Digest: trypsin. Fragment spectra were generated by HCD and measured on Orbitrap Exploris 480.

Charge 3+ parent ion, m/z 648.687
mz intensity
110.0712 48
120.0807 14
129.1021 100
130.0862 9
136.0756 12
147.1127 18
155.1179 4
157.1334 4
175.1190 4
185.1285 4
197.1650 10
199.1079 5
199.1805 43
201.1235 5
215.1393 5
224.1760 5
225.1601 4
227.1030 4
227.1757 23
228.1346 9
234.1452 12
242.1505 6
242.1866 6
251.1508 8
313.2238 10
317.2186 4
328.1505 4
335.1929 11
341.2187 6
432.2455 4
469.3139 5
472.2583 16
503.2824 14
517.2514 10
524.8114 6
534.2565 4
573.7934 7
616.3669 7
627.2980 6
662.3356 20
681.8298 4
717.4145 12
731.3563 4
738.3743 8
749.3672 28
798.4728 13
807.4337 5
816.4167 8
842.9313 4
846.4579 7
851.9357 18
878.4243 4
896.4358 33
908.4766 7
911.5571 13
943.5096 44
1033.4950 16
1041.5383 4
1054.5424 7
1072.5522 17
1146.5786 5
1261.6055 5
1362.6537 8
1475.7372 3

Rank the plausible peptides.
KLAGVLTDLHFSPTETSK [0.99]

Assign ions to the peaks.
y1 = 147.1127 | y2 = 234.1452 | y3 = 335.1929 | y6 = 662.3356 | y7 = 749.3672 | y8 = 896.4358 | y9 = 1033.4950 | y9²⁺ = 517.2514 | y10 = 1146.5786 | y10²⁺ = 573.7934 | y11 = 1261.6055 | y12 = 1362.6537 | y12²⁺ = 681.8298 | y13 = 1475.7372 | y13²⁺ = 738.3743 | y15²⁺ = 816.4167 | y16²⁺ = 851.9357 | y17²⁺ = 908.4766 | b2 = 242.1866 | b3 = 313.2238 | b5 = 469.3139 | b8 = 798.4728 | b9 = 911.5571 | b10²⁺ = 524.8114 | y1-H2O = 129.1021 | y1-NH3 = 130.0862 | y7-H2O = 731.3563 | y8-H2O = 878.4243 | y16-H2O²⁺ = 842.9313 | b2-H2O = 224.1760 | b2-NH3 = 225.1601 | internal LA-CO = 157.1334 | internal LA = 185.1285 | internal PT = 199.1079 | internal LT = 215.1393 | internal AGV = 228.1346 | internal LAG = 242.1505 | internal LH = 251.1508 | internal PTE = 328.1505 | internal LAGV = 341.2187 | Imm-H = 110.0712 | Imm-F = 120.0807

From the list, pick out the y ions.
y1, y2, y3, y6, y7, y8, y9, y10, y11, y12, y13, y15, y16 and y17.

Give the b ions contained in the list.
b2, b3, b5, b8, b9 and b10.

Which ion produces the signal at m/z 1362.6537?
At m/z 1362.6537: y12, corresponding to the last 12 residues (TDLHFSPTETSK), charge 1+.

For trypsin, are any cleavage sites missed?
The peptide has 1, after K1.